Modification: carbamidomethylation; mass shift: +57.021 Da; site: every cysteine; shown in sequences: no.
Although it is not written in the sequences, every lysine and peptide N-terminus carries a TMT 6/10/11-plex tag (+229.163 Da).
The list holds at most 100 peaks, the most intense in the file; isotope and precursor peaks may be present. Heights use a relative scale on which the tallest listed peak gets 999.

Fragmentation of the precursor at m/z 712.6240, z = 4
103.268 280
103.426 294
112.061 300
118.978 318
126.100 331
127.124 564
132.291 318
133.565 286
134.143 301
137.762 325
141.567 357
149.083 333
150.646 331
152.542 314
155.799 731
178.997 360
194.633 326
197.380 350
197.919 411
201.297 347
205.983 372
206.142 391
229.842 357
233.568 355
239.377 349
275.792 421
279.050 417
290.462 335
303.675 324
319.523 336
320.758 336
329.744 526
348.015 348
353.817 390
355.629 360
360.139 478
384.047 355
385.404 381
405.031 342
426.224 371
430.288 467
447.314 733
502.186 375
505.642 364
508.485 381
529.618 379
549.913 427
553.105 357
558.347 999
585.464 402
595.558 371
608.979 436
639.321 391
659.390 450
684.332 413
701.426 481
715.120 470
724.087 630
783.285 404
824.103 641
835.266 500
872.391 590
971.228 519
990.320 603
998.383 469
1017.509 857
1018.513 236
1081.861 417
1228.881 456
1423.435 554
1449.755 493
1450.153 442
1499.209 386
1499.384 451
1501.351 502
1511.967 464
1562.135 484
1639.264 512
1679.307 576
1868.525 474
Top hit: SIQTENDLDNTQTQLQDVQAK (confidence 90%)
PTMs: only the fixed ones
Formula: C113[13C]8H201N31[15N]2O45
Error: +0.2 ppm
Matched intensity: 13%
Residues the ladder does not order: S1-I2, E5-D7, L8-Q19, A20-K21
Peak labels:
- tag reporter, 127.124
- b2, 430.288
- y2, 447.314
- b3, 558.347
- b4, 659.390
- b7, 1017.509
- b7 iso1, 1018.513

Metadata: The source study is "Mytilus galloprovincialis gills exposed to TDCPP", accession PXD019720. The sample was taken from Mytilus galloprovincialis. Sample conditions: run type: fraction series; material: gills; mixed conditions: control, solvent control (acetone) and TDCPP 10 µg/L at 7 and 28 days; extract: high pH reversed-phase peptide fraction; fraction: fraction 2. Cleaved with trypsin. Instrument of acquisition: LTQ Orbitrap Elite.